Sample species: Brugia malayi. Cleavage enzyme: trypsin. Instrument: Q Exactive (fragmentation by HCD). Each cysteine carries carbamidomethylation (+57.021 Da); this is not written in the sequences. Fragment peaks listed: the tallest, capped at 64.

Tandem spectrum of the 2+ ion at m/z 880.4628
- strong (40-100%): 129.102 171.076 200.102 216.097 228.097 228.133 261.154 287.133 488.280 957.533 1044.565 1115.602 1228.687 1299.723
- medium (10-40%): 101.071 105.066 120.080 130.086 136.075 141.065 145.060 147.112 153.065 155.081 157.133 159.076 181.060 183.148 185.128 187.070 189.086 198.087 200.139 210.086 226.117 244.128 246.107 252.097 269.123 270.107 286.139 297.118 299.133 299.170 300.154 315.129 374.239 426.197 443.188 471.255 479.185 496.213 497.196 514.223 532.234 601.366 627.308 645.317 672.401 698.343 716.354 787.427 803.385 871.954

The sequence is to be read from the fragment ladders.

Since the precursor at m/z 880.4628 has charge 2+, its neutral mass is 1758.911 Da.

y ladder, starting at 19.018 for water plus a proton, read from the C-terminus:
y1 147.112: +128.094 = K
y2 261.154: +114.042 = N
y3 374.239: +113.085 = L/I
y4 488.280: +114.041 = N
y5 601.366: +113.086 = L/I
y6 672.401: +71.035 = A
y7 787.427: +115.026 = D
y9 957.533: +170.106 = possibly A + V, or G + L/I
y10 1044.565: +87.032 = S
y11 1115.602: +71.037 = A
y12 1228.687: +113.085 = L/I
y13 1299.723: +71.036 = A
Gap between the last y ion and the whole peptide (MH+): 460.20 = residues left unassigned

Stepping through the b ions from the N-terminus, beginning from a proton (1.007):
b2 145.060: +144.053 = possibly G + S
b3 246.107: +101.047 = T
b 532.234: +286.127 = residues left unassigned
b 645.317: +113.083 = L/I
b 716.354: +71.037 = A
b 803.385: +87.031 = S

b 246.107 plus y 1299.723 differs from the neutral mass plus two protons by 215.10 = possibly N + T, or Q + S

From these steps alone: [144.053 Da]T[215.10 Da]ALAS[170.106 Da]DALNLNK. Leu and Ile weigh the same, so both are written L.

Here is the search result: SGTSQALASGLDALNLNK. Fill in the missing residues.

144.053 Da is SG, whose residues add up to 144.053.
215.10 Da is SQ, whose residues add up to 215.091.
170.106 Da is GL, whose residues add up to 170.106.
Its calculated mass is 1758.911 Da, and the precursor gives 1758.911.

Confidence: 99%
Identified fragments:
101.071	immonium Q
129.102	y1-H2O
130.086	y1-NH3
141.065	int(GT-H2O)
145.060	b2
147.112	y1
157.133	int(AL-CO)
159.076	int(GT)
171.076	int(TS-H2O)
185.128	int(AL)
187.070	int(DA)
189.086	int(TS)
198.087	int(SQ-H2O)
200.102	int(QA)
200.139	int(LN-CO)
216.097	int(SQ)
228.097	b3-H2O
228.133	int(LN)
244.128	y2-NH3
246.107	b3
261.154	y2
269.123	int(SQA-H2O)
286.139	int(GLD)
287.133	int(SQA)
299.170	int(ALN)
300.154	int(LDA)
315.129	b4-H2O
374.239	y3
443.188	b5-H2O
471.255	y4-NH3
488.280	y4
514.223	b6-H2O
532.234	b6
601.366	y5
627.308	b7-H2O
645.317	b7
672.401	y6
698.343	b8-H2O
716.354	b8
787.427	y7
803.385	b9
871.954	parent-NH3²⁺
957.533	y9
1044.565	y10
1115.602	y11
1228.687	y12
1299.723	y13